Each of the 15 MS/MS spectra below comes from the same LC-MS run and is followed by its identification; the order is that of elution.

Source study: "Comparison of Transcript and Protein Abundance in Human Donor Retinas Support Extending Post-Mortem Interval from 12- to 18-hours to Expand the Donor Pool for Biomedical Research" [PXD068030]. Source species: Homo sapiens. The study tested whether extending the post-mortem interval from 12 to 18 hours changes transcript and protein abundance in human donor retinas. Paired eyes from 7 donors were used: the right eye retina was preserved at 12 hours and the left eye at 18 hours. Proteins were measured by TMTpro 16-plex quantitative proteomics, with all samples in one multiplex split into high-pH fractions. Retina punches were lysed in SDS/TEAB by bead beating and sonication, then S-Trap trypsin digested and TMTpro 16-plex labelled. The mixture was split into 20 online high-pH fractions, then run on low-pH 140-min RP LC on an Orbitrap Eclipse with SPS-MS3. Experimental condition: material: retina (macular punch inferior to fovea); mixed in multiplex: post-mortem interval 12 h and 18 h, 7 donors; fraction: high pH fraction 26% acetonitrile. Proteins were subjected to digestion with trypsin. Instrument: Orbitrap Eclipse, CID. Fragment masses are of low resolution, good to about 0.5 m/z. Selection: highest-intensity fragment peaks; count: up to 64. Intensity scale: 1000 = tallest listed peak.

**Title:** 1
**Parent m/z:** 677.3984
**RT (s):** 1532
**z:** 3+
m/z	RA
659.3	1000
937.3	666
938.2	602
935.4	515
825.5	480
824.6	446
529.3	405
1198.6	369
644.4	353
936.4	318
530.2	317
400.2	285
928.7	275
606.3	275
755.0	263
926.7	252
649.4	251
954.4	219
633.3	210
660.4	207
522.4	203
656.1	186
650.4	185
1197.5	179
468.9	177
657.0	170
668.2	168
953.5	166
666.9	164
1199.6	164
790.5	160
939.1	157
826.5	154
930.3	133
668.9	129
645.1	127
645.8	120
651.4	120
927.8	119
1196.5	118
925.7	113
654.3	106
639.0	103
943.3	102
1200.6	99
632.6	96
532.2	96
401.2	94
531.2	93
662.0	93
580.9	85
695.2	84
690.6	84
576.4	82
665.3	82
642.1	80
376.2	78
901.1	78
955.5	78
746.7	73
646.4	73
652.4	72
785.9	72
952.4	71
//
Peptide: (+304.21)-K(+304.21)QATNNNEAK(+304.21)
Conf.: probable
Competing matches: n/a
PTMs: a TMTpro tag on the N-terminus, a TMTpro tag on K1 and a TMTpro tag on K10
Calculated monoisotopic mass: 2029.1738 Da
Share of listed intensity explained: 9%
Protein: Retinol dehydrogenase 10 (RDH10, Q8IZV5)
Position in protein: 329-338
Neutral mass: 2029.173 Da
Annotation:
b3^2 468.9
y2 522.4
b5^2 576.4
b6^2 or y3-H2O 633.3
b7^2 690.6
b8^2 755.0
b9^2 790.5

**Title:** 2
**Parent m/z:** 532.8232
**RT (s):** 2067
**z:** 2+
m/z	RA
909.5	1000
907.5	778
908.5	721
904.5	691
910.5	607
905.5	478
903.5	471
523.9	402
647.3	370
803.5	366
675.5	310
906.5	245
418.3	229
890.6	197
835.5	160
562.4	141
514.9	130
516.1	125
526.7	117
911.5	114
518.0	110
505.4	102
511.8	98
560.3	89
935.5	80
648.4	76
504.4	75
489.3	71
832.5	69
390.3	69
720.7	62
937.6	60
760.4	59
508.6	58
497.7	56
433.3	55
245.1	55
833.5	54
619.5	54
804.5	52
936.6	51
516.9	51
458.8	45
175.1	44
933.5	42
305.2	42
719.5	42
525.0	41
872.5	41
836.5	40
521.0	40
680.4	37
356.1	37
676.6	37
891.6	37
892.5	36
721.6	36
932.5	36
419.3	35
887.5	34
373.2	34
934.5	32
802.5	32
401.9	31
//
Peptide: (+304.21)-LSGLQSR
Conf.: confident
Competing matches: n/a
PTMs: a TMTpro tag on the N-terminus
Calculated monoisotopic mass: 1063.6310 Da
Share of listed intensity explained: 26%
Protein: Retinol-binding protein 3 (RBP3, P10745)
Position in protein: 965-971
Neutral mass: 1063.632 Da
Annotation:
y1 175.1
y2-NH3 245.1
y3-NH3 373.2
b1 418.3
b1 isotope 419.3
b2 505.4
precursor-H2O^2 523.9
y5 560.3
b3 562.4
y6 647.3
y6 isotope 648.4
b4 675.5
b4 isotope 676.6
b5 803.5
b5 isotope 804.5
b6-H2O 872.5
b6 890.6
b6 isotope 891.6

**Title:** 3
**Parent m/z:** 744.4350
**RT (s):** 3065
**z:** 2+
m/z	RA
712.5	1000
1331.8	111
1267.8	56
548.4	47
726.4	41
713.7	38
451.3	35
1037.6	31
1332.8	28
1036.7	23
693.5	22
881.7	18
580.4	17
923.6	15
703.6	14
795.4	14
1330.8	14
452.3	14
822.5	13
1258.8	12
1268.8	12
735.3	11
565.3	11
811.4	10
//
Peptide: (+304.21)-M(+15.99)LTELEK(+304.21)
Conf.: probable
Competing matches: n/a
PTMs: a TMTpro tag on the N-terminus, oxidation on M1 and a TMTpro tag on K7
Calculated monoisotopic mass: 1486.8562 Da
Share of listed intensity explained: 12%
Protein: Protein S100-A8 (S100A8, P05109)
Position in protein: 1-7
Neutral mass: 1486.855 Da
Annotation:
y1 451.3
b2-NH3 548.4
y2 580.4
y3 693.5
b4 795.4
y6 1036.7
b6 1037.6

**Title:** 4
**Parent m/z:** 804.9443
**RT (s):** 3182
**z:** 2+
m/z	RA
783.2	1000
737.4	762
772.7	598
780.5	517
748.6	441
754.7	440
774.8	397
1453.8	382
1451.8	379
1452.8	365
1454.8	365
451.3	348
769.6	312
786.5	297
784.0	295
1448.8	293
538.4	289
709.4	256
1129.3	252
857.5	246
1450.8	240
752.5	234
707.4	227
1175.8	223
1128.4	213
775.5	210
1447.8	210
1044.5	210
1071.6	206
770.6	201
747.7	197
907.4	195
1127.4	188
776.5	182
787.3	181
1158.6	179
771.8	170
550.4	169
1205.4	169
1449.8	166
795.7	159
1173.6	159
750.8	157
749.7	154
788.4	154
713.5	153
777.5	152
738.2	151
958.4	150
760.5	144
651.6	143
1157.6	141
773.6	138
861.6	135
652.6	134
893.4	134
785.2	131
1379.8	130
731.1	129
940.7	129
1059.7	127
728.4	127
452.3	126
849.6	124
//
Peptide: (+304.21)-MEYETLSK(+304.21)
Conf.: probable
Competing matches: n/a
PTMs: a TMTpro tag on the N-terminus and a TMTpro tag on K8
Calculated monoisotopic mass: 1607.8726 Da
Share of listed intensity explained: 16%
Protein: Golgin subfamily B member 1 (GOLGB1, Q14789)
Position in protein: 1733-1740
Neutral mass: 1607.874 Da
Annotation:
y1 451.3
y1 isotope 452.3
y2 538.4
y3 651.6
b3 728.4
y4 752.5
b4 857.5
b5 958.4
y6 1044.5
b6 1071.6
b7 1158.6
y7 1173.6

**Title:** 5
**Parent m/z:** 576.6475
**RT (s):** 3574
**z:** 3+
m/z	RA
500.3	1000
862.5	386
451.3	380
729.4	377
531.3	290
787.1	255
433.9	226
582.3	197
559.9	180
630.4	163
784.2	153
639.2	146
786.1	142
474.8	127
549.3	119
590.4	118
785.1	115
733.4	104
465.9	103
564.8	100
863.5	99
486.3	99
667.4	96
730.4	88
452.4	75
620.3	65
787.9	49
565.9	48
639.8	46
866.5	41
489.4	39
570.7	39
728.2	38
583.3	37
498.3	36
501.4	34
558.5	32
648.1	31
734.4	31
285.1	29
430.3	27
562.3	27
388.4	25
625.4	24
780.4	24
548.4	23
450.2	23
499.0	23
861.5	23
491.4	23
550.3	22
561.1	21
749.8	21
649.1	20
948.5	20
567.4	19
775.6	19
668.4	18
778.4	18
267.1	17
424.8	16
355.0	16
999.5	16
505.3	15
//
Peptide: (+304.21)-EDAIEHFMK(+304.21)
Conf.: confident
Competing matches: n/a
PTMs: a TMTpro tag on the N-terminus and a TMTpro tag on K9
Calculated monoisotopic mass: 1726.9209 Da
Share of listed intensity explained: 64%
Protein: Poly [ADP-ribose] polymerase 1 (PARP1, P09874)
Position in protein: 608-616
Neutral mass: 1726.921 Da
Annotation:
y4^2 433.9
y1 451.3
y1 isotope 452.4
y5^2 498.3
b6^2 500.3
b2-H2O 531.3
b2 549.3
b2 isotope 550.3
b7-H2O^2 564.8
y2 582.3
y2 isotope 583.3
y7^2 590.4
b3 620.3
b8-H2O^2 630.4
y3 729.4
y3 isotope 730.4
b4 733.4
b4 isotope 734.4
b5 862.5
b5 isotope 863.5
y4 866.5
b6 999.5

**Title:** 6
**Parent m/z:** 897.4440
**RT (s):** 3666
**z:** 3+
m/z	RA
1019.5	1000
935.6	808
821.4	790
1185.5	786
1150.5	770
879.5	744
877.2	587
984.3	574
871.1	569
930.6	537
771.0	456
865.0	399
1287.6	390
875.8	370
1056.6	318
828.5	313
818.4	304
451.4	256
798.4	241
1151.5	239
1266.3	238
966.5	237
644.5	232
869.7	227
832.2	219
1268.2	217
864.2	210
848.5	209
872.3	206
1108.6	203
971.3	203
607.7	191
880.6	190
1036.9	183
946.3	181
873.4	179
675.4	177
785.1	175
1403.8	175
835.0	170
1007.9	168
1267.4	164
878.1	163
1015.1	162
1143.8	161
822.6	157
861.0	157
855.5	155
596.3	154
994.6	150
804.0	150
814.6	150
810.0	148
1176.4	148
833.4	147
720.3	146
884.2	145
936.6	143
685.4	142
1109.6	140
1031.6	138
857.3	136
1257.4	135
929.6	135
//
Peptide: (+304.21)-SSLNDPLC(+57.02)LVHPSSETC(+57.02)NSIR
Conf.: probable
Competing matches: n/a
PTMs: a TMTpro tag on the N-terminus, carbamidomethylation on C8 and carbamidomethylation on C17
Calculated monoisotopic mass: 2689.3124 Da
Share of listed intensity explained: 31%
Protein: Prominin-1 (PROM1, O43490)
Position in protein: 300-320
Neutral mass: 2689.310 Da
Annotation:
a2 451.4
y11^2 644.5
b11^2 771.0
b5 821.4
b5 isotope 822.6
y7 879.5
y7 isotope 880.6
y16^2 935.6
y8 966.5
b15^2 971.3
b7 1031.6
y10 or y20^2 1150.5
y11 1287.6
b10 1403.8

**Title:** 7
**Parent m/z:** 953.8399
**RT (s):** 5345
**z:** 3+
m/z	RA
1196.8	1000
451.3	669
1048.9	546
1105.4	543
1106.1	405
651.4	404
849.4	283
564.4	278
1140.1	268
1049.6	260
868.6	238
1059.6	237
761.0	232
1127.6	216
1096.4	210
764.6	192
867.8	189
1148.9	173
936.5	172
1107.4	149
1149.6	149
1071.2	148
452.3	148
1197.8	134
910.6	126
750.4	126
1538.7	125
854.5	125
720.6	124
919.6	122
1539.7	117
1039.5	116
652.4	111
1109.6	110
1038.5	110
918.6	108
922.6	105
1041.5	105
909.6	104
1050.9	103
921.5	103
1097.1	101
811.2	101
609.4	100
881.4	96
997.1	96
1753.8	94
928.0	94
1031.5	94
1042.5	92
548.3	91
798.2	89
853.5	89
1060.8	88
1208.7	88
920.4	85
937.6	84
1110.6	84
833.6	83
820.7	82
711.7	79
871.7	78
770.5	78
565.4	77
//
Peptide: (+304.21)-SASSNSAEAGGDTVTLDDILSLK(+304.21)
Conf.: probable
Competing matches: n/a
PTMs: a TMTpro tag on the N-terminus and a TMTpro tag on K23
Calculated monoisotopic mass: 2858.5006 Da
Share of listed intensity explained: 40%
Protein: Transcription factor 20 (TCF20, Q9UGU0)
Position in protein: 1367-1389
Neutral mass: 2858.498 Da
Annotation:
y1 451.3
y1 isotope 452.3
y2 564.4
y2 isotope 565.4
a4 609.4
y3 651.4
y3 isotope 652.4
b13^2 720.6
b14-H2O^2 761.0
y4 764.6
b15^2 820.7
b8 1038.5
b19-H2O^2 1039.5
b19^2 1048.9
b20^2 1105.4
b9 1109.6
b9 isotope 1110.6
b21^2 1148.9
b10-NH3 1149.6
b14 1538.7
b14 isotope 1539.7

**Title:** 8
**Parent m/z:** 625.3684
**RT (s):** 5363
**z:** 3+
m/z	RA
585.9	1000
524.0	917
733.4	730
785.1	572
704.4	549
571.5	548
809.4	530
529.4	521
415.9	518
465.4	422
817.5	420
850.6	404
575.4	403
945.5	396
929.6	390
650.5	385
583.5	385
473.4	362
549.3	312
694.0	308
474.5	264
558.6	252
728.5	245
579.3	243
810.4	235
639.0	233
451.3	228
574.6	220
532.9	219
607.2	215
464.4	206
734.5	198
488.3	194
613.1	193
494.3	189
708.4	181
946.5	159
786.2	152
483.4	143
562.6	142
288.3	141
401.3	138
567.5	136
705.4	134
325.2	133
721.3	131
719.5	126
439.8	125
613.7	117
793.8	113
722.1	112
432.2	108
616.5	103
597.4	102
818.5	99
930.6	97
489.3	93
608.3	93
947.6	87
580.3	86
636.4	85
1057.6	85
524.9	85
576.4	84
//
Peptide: (+304.21)-VTLDPVQLESSLLR
Conf.: confident
Competing matches: n/a
PTMs: a TMTpro tag on the N-terminus
Calculated monoisotopic mass: 1873.0845 Da
Share of listed intensity explained: 51%
Protein: Microtubule-actin cross-linking factor 1, isoforms 1/2/3/4/5 (MACF1, Q9UPN3)
Position in protein: 4936-4949
Neutral mass: 1873.083 Da
Annotation:
y2 288.3
y3 401.3
y8^2 473.4
y4 488.3
b7^2 529.4
y10^2 571.5
y5 575.4
y5 isotope 576.4
b8^2 585.9
b9^2 650.5
b10^2 694.0
y6 704.4
y6 isotope 705.4
b11-H2O^2 728.5
b4 733.4
b4 isotope 734.5
b12-H2O^2 785.1
y7 817.5
y7 isotope 818.5
b13^2 850.6
b6 929.6
b6 isotope 930.6
y8 945.5
y8 isotope 946.5
b7 1057.6

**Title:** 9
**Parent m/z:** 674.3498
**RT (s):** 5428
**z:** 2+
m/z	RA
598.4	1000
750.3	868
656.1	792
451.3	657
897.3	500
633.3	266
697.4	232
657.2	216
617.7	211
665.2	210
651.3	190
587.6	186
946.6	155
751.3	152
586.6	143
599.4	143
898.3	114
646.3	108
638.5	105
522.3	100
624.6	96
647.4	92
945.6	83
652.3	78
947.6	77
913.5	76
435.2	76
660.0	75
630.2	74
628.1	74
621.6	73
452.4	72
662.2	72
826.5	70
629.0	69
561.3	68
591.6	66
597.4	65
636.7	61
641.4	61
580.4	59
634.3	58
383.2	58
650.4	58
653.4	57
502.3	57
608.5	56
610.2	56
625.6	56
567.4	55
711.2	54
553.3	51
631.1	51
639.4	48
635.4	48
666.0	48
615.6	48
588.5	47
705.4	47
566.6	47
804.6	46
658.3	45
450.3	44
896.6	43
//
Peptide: (+42.01)-MNFSEVFK(+304.21)
Conf.: confident
Competing matches: n/a
PTMs: acetylation on the N-terminus and a TMTpro tag on K8
Calculated monoisotopic mass: 1346.6865 Da
Share of listed intensity explained: 54%
Protein: WD repeat-containing protein WRAP73 (WRAP73, Q9P2S5)
Position in protein: 1-8
Neutral mass: 1346.685 Da
Annotation:
b3 435.2
y1 451.3
y1 isotope 452.4
b4 522.3
y2 598.4
y2 isotope 599.4
b5-H2O 633.3
b5-H2O isotope 634.3
b5 651.3
b5 isotope 652.3
precursor-H2O^2 665.2
y3 697.4
b6 750.3
b6 isotope 751.3
y4 826.5
b7 897.3
b7 isotope 898.3
y5 913.5

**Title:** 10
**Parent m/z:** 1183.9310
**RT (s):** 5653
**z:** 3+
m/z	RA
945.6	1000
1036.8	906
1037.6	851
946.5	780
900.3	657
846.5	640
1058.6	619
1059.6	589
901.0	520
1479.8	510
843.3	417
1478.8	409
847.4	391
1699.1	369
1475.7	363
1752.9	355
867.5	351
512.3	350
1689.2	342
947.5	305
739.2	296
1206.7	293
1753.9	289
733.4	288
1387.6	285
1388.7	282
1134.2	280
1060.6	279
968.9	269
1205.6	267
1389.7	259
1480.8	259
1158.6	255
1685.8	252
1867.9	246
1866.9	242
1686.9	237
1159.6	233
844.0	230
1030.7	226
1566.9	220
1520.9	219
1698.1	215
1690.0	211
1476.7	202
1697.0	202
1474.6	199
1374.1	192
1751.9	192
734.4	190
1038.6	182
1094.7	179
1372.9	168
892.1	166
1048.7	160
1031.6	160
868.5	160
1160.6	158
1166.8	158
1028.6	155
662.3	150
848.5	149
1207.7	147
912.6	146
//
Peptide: (+304.21)-DEIALVLFGTDGTDNPLSGGDQYQNITVHR
Conf.: confident
Competing matches: n/a
PTMs: a TMTpro tag on the N-terminus
Calculated monoisotopic mass: 3548.7708 Da
Share of listed intensity explained: 41%
Protein: X-ray repair cross-complementing protein 5 (XRCC5, P13010)
Position in protein: 52-81
Neutral mass: 3548.771 Da
Annotation:
y4 512.3
b3 662.3
b4 733.4
y15^2 843.3
b5 846.5
b5 isotope 847.4
y7 867.5
y7 isotope 868.5
y16^2 900.3
b6 945.6
y8 or a7 1030.7
y19^2 1036.8
b7 1058.6
y9 1158.6
y9 isotope 1159.6
b8 1205.6
y12 1387.6
y12 isotope 1388.7
y13 1474.6
b11 1478.8
b14 1751.9

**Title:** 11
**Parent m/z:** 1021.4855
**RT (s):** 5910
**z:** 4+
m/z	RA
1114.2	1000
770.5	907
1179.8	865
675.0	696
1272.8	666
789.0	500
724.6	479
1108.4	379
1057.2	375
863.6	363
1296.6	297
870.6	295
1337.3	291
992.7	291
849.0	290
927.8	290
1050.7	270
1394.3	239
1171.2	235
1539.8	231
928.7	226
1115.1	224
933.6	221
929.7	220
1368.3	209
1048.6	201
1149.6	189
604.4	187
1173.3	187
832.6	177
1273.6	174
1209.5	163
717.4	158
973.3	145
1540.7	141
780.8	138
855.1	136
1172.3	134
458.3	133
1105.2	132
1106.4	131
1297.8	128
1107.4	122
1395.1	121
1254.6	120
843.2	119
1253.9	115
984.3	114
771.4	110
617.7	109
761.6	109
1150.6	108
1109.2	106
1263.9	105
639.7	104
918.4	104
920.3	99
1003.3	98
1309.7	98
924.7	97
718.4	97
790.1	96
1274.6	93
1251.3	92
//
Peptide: (+304.21)-WILDTDTFNEWMNEEDYEVNDDK(+304.21)NPVSR
Conf.: confident
Competing matches: n/a
PTMs: a TMTpro tag on the N-terminus and a TMTpro tag on K23
Calculated monoisotopic mass: 4081.9137 Da
Share of listed intensity explained: 67%
Protein: SWI/SNF complex subunit SMARCC2 (SMARCC2, Q8TAQ2)
Position in protein: 241-268
Neutral mass: 4081.913 Da
Annotation:
y4 458.3
b2 604.4
y9^2 675.0
b3 717.4
b3 isotope 718.4
y10^2 724.6
b10^2 770.5
y11^2 789.0
b4 832.6
y18^3 849.0
b11^2 863.6
y12^2 870.6
b5 933.6
y14^2 992.7
b6 1048.6
b14^2 1050.7
y15^2 1057.2
y16^2 1114.2
b7 1149.6
b7 isotope 1150.6
y17^2 1179.8
y18^2 1272.8
b8 1296.6
b8 isotope 1297.8
b18-H2O^2 1309.7
y19^2 1337.3
b19^2 1368.3
y20^2 1394.3
b10 1539.8
b10 isotope 1540.7

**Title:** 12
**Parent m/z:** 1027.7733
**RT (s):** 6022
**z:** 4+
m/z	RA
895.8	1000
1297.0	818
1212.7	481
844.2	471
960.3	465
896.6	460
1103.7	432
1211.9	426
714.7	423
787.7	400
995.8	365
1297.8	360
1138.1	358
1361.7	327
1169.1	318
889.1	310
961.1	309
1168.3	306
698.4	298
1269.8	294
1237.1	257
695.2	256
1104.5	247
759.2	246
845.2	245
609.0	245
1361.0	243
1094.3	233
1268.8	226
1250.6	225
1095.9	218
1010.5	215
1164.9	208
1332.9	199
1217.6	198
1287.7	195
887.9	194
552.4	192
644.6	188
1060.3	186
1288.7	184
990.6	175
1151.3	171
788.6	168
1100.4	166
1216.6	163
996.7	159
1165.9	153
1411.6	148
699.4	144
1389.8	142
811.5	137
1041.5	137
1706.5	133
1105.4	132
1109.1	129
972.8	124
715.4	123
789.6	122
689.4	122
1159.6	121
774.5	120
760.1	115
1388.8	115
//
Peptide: (+304.21)-LQDISELLATGAGLSESEAEPDGDHNITELPQAVAGR
Conf.: confident
Competing matches: n/a
PTMs: a TMTpro tag on the N-terminus
Calculated monoisotopic mass: 4107.0569 Da
Share of listed intensity explained: 43%
Protein: Suppressor of SWI4 1 homolog (PPAN, Q9NQ55)
Position in protein: 224-260
Neutral mass: 4107.064 Da
Annotation:
y7 698.4
y7 isotope 699.4
b4 774.5
b13^2 787.7
y8 811.5
y17^2 895.8
y18^2 960.3
b6 990.6
y19^2 995.8
y10 1041.5
y20^2 or b18^2 1060.3
b19^2 1095.9
y21^2 or b7 1103.7
b20-H2O^2 1151.3
y22^2 1168.3
y23^2 1211.9
b8 1216.6
y12 1268.8
b9 1287.7
b9 isotope 1288.7
y25^2 1297.0
y27^2 1361.0
b10 1388.8
y28^2 or b25-H2O^2 1411.6

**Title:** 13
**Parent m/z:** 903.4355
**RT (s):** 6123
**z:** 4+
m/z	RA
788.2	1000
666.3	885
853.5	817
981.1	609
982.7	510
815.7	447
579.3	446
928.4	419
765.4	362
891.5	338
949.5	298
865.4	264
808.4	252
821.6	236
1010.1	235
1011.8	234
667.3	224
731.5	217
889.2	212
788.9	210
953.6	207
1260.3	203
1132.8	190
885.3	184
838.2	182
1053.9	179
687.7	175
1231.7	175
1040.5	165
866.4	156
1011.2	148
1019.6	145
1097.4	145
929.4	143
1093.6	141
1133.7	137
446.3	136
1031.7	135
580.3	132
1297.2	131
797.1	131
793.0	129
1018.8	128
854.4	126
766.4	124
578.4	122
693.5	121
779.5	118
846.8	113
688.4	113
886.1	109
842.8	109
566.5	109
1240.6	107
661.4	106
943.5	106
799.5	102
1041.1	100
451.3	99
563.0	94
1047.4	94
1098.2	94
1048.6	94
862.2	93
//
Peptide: (+304.21)-AMTPEQEETASLLSSVTQGMESAYVSPSGYR
Conf.: probable
Competing matches: n/a
PTMs: a TMTpro tag on the N-terminus
Calculated monoisotopic mass: 3609.7139 Da
Share of listed intensity explained: 33%
Protein: Rab GTPase-binding effector protein 1 (RABEP1, Q15276)
Position in protein: 478-508
Neutral mass: 3609.713 Da
Annotation:
y5 579.3
y6 666.3
y6 isotope 667.3
y7 765.4
y7 isotope 766.4
b13^2 853.5
y8 928.4
y8 isotope 929.4
y18^2 953.6
b16-H2O^2 981.1
y19^2 1010.1
b17^2 1040.5

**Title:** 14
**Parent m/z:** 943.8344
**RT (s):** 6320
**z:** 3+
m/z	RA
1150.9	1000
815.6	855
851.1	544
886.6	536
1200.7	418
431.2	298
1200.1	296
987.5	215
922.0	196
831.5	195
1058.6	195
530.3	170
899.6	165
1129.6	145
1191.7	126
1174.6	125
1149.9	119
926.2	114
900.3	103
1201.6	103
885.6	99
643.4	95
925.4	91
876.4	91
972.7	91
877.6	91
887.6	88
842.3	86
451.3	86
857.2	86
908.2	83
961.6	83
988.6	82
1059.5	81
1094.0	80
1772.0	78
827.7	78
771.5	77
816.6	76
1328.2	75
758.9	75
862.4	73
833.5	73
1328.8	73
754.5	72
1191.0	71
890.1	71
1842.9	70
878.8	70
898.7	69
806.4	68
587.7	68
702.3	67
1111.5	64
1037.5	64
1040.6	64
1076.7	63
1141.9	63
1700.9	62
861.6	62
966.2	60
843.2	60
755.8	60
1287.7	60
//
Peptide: (+304.21)-LEEGEVNVLDNLAAATDQLVQQR
Conf.: confident
Competing matches: n/a
PTMs: a TMTpro tag on the N-terminus
Calculated monoisotopic mass: 2828.4841 Da
Share of listed intensity explained: 70%
Protein: E3 ubiquitin-protein ligase TRIM22 (TRIM22, Q8IYM9)
Position in protein: 205-227
Neutral mass: 2828.481 Da
Annotation:
y3 431.2
y4 530.3
y5 643.4
y6-NH3 754.5
b11^2 758.9
y6 771.5
b12-H2O^2 806.4
b12^2 815.6
b13^2 851.1
b5 862.4
b14^2 or y7 886.6
b15^2 922.0
y17-H2O^2 926.2
b6 961.6
b16^2 972.7
y8 987.5
y8 isotope 988.6
y9 1058.6
y9 isotope 1059.5
b18^2 1094.0
y10-H2O 1111.5
y10 1129.6
b19^2 1150.9
b8 1174.6
b20^2 1200.1
y11 1200.7
y11 isotope 1201.6
b9 1287.7
b22^2 1328.2
b13 1700.9
b14 1772.0
b15 1842.9

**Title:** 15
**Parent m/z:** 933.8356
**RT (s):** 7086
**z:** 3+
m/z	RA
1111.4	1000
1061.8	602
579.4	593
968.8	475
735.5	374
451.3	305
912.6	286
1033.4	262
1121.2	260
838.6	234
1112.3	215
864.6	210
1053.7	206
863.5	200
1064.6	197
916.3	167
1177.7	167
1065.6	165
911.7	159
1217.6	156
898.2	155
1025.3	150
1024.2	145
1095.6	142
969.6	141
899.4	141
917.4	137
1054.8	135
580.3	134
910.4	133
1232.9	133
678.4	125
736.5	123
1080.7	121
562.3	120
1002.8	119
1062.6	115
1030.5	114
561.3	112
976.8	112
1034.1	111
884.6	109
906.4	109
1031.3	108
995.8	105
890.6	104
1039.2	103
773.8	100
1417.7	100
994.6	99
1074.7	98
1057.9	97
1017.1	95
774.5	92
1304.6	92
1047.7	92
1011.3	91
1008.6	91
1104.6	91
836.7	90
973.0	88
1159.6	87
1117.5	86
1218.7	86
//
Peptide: (+304.21)-IDVNGDGELSLEEFIEGVQK(+304.21)
Conf.: confident
Competing matches: n/a
PTMs: a TMTpro tag on the N-terminus and a TMTpro tag on K20
Calculated monoisotopic mass: 2798.4835 Da
Share of listed intensity explained: 45%
Protein: Guanylyl cyclase-activating protein 1 (GUCA1A, P43080)
Position in protein: 143-162
Neutral mass: 2798.485 Da
Annotation:
y1 451.3
y2-H2O 561.3
y2-NH3 562.3
y2 579.4
y2 isotope 580.3
y3 678.4
y4 735.5
y4 isotope 736.5
b13^2 838.6
y5 864.6
b15^2 968.8
b16-H2O^2 1024.2
b17^2 1061.8
b8 1104.6
b18^2 1111.4
b9 1217.6
b9 isotope 1218.7
b10 1304.6
b11 1417.7